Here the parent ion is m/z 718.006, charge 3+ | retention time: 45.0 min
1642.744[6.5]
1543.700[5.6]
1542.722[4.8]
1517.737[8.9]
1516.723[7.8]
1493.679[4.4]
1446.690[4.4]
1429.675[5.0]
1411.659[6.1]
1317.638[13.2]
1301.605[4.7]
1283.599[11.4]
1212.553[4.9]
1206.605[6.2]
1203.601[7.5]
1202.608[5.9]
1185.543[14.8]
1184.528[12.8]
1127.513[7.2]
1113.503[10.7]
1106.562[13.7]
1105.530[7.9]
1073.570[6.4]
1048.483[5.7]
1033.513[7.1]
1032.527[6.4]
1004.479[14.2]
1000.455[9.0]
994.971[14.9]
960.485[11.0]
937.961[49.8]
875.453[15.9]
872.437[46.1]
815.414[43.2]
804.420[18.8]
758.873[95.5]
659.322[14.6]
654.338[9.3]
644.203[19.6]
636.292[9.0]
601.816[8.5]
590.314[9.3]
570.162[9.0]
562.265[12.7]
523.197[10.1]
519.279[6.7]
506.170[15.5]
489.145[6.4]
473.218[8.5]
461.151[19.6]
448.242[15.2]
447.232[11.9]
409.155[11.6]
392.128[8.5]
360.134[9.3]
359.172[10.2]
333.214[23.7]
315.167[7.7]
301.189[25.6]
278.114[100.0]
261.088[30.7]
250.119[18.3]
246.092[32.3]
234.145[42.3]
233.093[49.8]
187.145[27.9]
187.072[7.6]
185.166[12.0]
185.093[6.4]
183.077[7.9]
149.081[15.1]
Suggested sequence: YNMNIAQDEINRQNDVSK
ID confidence: 99%
Also possible: none
Mods: none
Elemental formula: C88H142N28O33S
Monoisotopic mass: 2151.0015 Da
Bond coverage: 12 of 17
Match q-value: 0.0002
Taxon: Plasmodium falciparum
Neutral mass: 2150.996 Da
Order not shown by the fragments: A6-Q7, N11-N14, S17-K18
Fragment matches: y2 234.145, NM internal 246.092, a2 250.119, b2-NH3 261.088, b2 278.114, y3 333.214, NMN internal 360.134, b3-NH3 392.128, b3 409.155, y4 448.242, NMNI internal 473.218, b4-NH3 506.170, b4 523.197, y10++ 601.816, y11++ 659.322, y13++ 758.873, y14++ 815.414, y15++ 872.437, y16++ 937.961, y8 960.485, y17++ 994.971, y9 1073.570, y10 1202.608, y10 13C 1203.601, y11 1317.638, y13 1516.723, y13 13C 1517.737

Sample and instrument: The origin of the sample is Plasmodium falciparum 3D7. The sample: strain: 3D7. The digest was prepared with trypsin. Acquired on Q Exactive HF-X with HCD.